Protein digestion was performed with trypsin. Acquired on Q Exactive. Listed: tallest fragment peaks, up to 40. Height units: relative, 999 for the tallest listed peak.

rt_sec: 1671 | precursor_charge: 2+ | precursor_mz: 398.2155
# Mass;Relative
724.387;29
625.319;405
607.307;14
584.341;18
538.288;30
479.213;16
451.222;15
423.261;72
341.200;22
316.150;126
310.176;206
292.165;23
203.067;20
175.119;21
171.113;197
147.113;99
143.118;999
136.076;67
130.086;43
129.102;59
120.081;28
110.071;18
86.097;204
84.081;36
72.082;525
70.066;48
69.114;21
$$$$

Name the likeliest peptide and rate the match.
AVSDIYK 99%

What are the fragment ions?
72.082,V immonium
84.081,K-NH3 immonium
86.097,L/I immonium
129.102,y1-H2O
130.086,y1-NH3
136.076,Y immonium
143.118,a2
147.113,y1
171.113,b2
203.067,int SD
292.165,y2-H2O
310.176,y2
316.150,int SDI
423.261,y3
479.213,int SDIY
538.288,y4
607.307,y5-H2O
625.319,y5
724.387,y6